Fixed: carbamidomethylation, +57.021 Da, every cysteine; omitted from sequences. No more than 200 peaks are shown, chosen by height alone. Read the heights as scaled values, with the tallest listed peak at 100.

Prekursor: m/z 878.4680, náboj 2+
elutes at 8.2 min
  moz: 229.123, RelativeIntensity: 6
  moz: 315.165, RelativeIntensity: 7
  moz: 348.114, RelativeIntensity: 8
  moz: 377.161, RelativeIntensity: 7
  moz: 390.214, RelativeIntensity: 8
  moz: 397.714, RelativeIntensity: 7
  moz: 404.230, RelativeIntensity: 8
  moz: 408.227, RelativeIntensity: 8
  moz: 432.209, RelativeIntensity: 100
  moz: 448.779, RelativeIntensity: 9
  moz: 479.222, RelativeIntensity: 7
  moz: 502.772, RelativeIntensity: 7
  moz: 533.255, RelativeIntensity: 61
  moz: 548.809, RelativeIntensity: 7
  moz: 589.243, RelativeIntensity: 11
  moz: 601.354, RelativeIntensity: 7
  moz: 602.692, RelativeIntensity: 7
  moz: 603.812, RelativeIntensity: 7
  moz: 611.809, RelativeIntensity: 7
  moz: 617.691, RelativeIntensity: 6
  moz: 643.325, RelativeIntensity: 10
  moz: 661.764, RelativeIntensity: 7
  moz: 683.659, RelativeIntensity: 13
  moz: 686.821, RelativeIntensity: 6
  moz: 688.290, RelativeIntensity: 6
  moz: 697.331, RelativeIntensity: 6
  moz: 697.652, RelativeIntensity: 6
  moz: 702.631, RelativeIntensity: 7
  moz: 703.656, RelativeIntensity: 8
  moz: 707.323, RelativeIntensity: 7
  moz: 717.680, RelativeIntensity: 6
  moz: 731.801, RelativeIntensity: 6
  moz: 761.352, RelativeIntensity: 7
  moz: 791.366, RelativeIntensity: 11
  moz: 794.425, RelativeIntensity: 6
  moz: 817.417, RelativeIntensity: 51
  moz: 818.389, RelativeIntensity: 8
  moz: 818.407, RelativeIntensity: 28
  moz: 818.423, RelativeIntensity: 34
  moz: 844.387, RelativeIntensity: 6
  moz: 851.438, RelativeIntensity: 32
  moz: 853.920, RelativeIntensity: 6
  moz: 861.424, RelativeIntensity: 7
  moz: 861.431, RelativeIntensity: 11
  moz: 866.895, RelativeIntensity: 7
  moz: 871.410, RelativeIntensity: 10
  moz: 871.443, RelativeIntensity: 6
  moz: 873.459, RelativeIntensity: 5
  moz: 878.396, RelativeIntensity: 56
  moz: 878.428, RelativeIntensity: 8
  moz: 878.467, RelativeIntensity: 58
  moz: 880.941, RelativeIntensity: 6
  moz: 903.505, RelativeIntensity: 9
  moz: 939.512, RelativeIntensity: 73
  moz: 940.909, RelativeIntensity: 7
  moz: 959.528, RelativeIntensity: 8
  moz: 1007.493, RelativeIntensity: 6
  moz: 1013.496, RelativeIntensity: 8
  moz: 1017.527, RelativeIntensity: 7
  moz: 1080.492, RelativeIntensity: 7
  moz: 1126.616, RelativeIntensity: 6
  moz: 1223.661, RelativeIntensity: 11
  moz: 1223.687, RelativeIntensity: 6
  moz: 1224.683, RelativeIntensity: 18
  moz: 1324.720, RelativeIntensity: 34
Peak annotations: 432.209 is y_4; 533.255 is y_5 +T; 939.512 is y_9; 817.417 is b_7; 1223.687 is b_11; 1324.720 is b_12 +T; 878.467 is precursor++; 818.423 is b_7 isotope
Proposed peptide: VREDLGFPPLVTPTSQ
Confidence: uncertain
Precursor neutral mass: 1754.921 Da

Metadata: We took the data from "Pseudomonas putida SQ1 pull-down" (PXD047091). The sample comes from Pseudomonas putida. Sample details: strain: SQ1; material: cell lysate; medium: sulfoquinovose; extract: streptavidin pull-down, on-bead digest. Digestion: trypsin. MS used: Bruker Daltonics timsTOF series.